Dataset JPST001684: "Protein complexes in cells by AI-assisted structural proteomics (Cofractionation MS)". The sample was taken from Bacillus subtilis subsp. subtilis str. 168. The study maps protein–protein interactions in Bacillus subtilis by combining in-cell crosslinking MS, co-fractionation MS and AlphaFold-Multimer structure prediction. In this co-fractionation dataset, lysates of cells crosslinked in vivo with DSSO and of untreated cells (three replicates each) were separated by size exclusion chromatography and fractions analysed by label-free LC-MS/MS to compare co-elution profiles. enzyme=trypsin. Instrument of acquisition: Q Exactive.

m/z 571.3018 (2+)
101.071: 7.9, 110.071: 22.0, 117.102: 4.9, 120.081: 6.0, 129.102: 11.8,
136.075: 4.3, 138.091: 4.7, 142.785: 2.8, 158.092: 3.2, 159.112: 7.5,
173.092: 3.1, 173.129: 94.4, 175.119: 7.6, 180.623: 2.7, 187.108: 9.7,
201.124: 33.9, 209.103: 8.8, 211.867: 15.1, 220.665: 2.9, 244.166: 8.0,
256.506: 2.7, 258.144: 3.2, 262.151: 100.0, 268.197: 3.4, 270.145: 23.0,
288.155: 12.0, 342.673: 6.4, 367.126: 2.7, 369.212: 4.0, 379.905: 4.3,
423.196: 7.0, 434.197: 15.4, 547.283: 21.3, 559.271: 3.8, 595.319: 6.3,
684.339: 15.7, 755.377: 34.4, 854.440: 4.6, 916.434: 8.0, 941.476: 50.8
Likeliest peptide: TVSVAHIGDSR
Confidence in the match: confident, 99%
Next best: n/a
Modifications: none
Chemical formula: C47H80N16O17
Calculated mass: 1140.5887 Da
Mass error: +0.3 ppm
Bonds covered: 8 of 10
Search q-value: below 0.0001
From protein: Protein phosphatase PrpC (prpC, O34779)
Position in protein: 113-123
Organism: Bacillus subtilis
Measured neutral mass: 1140.589 Da
Labelled peaks:
101.071: 7.9 unknown, 110.071: 22.0 imm. H, 117.102: 4.9 unknown, 120.081: 6.0 unknown, 129.102: 11.8 unknown,
136.075: 4.3 unknown, 138.091: 4.7 unknown, 142.785: 2.8 unknown, 158.092: 3.2 y1-NH3, 159.112: 7.5 int VS-CO,
173.092: 3.1 unknown, 173.129: 94.4 a2, 175.119: 7.6 y1, 180.623: 2.7 unknown, 187.108: 9.7 int VS,
201.124: 33.9 b2, 209.103: 8.8 int AH, 211.867: 15.1 unknown, 220.665: 2.9 unknown, 244.166: 8.0 unknown,
256.506: 2.7 unknown, 258.144: 3.2 int SVA, 262.151: 100.0 y2, 268.197: 3.4 unknown, 270.145: 23.0 b3-H2O,
288.155: 12.0 b3, 342.673: 6.4 y6²⁺, 367.126: 2.7 unknown, 369.212: 4.0 b4-H2O, 379.905: 4.3 unknown,
423.196: 7.0 int HIGD, 434.197: 15.4 y4, 547.283: 21.3 y5, 559.271: 3.8 unknown, 595.319: 6.3 b6,
684.339: 15.7 y6, 755.377: 34.4 y7, 854.440: 4.6 y8, 916.434: 8.0 unknown, 941.476: 50.8 y9